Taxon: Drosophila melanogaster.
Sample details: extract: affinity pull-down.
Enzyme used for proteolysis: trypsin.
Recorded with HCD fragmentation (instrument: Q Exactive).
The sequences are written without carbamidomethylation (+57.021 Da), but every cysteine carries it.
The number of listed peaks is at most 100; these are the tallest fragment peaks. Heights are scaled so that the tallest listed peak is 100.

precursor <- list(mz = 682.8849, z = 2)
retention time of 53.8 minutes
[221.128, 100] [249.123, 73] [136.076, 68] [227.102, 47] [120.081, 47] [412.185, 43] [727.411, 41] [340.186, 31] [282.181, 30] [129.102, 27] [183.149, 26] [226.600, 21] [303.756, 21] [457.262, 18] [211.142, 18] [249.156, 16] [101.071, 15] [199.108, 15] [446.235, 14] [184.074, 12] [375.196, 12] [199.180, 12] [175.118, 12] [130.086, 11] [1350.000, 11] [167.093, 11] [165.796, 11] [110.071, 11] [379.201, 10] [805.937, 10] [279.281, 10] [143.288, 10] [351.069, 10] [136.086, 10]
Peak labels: 375.20 = y(3) +NNK, 446.24 = y(4) +A, 727.41 = y(7) +PLA, 249.12 = b(2) +TF, 412.19 = b(3) +Y, 129.10 = y(1)-H2O, 130.09 = y(1)-NH3, 221.13 = a(2), 183.15 = internal-IP-CO, 211.14 = internal-IP, 282.18 = internal-PLA, 120.08 = imm(F), 136.08 = imm(Y)
Proposed peptide: TFYLIPLAANNK
Match confidence: 0.90
Modified residues: none | Elemental formula: C65H101N15O17 | Explained intensity: 61% | From protein: Phosrestin-1 (Arr2, P19107) | Stretches of unproven order: T1-F2, P6-A8, N10-K12